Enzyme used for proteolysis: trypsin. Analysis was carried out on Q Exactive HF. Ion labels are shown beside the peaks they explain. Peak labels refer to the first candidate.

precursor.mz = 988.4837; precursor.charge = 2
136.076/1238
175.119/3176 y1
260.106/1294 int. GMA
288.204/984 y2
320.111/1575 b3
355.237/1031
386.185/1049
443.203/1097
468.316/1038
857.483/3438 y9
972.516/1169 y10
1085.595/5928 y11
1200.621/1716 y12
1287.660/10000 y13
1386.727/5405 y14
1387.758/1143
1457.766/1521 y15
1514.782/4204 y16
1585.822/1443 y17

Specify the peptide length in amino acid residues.
Peptide length = 21 residues.

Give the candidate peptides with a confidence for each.
MGMAAGAVSDLDGDALAAALR - near certain

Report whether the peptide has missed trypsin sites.
Count: 0.

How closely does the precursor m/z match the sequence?
Taking 988.4824 as the calculated m/z, the error equals +1.3 ppm.

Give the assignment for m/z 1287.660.
The signal at m/z 1287.660 corresponds to y13, namely the last 13 residues (SDLDGDALAAALR), charge 1+.

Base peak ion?
For m/z 1287.660, the assignment is y13: the last 13 residues (SDLDGDALAAALR), charge 1+.